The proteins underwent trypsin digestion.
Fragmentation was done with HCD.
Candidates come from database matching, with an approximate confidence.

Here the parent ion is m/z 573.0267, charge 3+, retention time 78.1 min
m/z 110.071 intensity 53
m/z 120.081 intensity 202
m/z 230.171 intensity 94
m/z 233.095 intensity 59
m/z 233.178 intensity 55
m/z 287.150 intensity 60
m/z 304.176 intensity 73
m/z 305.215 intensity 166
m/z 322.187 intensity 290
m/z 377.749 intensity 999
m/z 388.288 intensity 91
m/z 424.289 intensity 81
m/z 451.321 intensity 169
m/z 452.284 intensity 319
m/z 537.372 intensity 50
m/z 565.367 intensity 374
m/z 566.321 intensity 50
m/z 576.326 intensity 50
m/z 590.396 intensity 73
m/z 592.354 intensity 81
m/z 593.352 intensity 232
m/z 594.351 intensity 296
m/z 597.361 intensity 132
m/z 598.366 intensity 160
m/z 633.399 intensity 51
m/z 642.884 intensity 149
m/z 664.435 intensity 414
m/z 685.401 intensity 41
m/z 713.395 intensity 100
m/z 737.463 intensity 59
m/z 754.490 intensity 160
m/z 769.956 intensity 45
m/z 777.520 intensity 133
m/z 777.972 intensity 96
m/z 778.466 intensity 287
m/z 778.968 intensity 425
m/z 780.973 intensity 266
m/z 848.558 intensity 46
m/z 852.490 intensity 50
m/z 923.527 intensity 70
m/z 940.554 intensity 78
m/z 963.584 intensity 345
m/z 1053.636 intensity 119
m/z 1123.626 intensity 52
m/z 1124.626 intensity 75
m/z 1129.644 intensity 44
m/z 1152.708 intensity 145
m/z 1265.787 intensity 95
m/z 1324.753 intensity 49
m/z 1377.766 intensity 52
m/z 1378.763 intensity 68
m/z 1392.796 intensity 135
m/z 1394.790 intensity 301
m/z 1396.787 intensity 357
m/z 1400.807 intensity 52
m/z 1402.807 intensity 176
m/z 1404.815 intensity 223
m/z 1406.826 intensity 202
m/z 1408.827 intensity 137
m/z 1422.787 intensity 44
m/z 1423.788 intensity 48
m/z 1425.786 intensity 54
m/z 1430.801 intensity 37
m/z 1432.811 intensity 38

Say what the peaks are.
imm F at 120.081; internal-FR at 304.176; whole tag at 305.215; y3++ at 377.749; a1 at 424.289; y1 at 451.321; b1 at 452.284; a2 at 537.372; b2 at 565.367; y2-NH3 at 590.396; y8++ at 633.399; b3 at 664.435; y3-NH3 at 737.463; y3 at 754.490; b4 at 777.520; b5 at 848.558; y4-NH3 at 852.490; y5-NH3 at 923.527; y5 at 940.554; b6 at 963.584; y6 at 1053.636; y7 at 1152.708; y8 at 1265.787

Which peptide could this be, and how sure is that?
(+304.21)-FIVIADFRK(+304.21) (confidence 99%)

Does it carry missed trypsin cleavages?
Uncut after R8; total 1.

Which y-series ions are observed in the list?
y1, y3, y5, y6, y7 and y8.

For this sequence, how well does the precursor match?
Theory gives m/z 573.0267; the error is then -0.1 ppm.

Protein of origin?
Ribose-5-phosphate isomerase (RPIA, P49247), residues 192 to 200.